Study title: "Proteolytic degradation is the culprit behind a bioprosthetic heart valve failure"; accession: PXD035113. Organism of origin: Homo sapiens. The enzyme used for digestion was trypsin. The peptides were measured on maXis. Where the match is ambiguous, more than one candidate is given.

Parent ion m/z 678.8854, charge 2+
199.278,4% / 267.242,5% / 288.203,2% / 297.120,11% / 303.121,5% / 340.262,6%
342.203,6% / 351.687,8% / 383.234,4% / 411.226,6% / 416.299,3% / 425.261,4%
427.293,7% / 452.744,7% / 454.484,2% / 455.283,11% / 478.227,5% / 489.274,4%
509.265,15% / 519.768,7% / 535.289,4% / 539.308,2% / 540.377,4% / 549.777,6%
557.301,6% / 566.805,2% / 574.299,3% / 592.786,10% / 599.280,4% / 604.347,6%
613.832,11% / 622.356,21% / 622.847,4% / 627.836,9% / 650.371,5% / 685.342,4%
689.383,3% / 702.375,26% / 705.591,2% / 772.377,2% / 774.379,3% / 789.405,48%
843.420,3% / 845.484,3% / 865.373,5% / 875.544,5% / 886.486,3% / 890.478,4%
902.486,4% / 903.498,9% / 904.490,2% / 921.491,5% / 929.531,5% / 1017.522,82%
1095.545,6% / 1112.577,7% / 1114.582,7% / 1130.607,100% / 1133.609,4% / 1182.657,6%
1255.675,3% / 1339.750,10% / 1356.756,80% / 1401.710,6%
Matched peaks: 288.203: y2, 340.262: b3, 342.203: LLD internal, 351.687: y5 2+, 425.261: y3, 427.293: a4, 455.283: b4, 509.265: y8 2+, 535.289: b9 2+, 539.308: y4, 557.301: y9-NH3 2+, 613.832: y10-NH3 2+, 622.356: y10 2+, 685.342: y5-NH3, 702.375: y5, 772.377: y6-NH3, 789.405: y6, 902.486: y7, 1017.522: y8, 1112.577: y9-H2O, 1130.607: y9, 1182.657: b10
Suggested sequence: ILLDLSYNHLR (prob. 99%)
PTMs: none | Elemental formula: C62H101N17O17 | Calculated monoisotopic mass: 1355.7561 Da | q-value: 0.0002 | Neutral mass: 1355.756 Da | Order taken from the database: none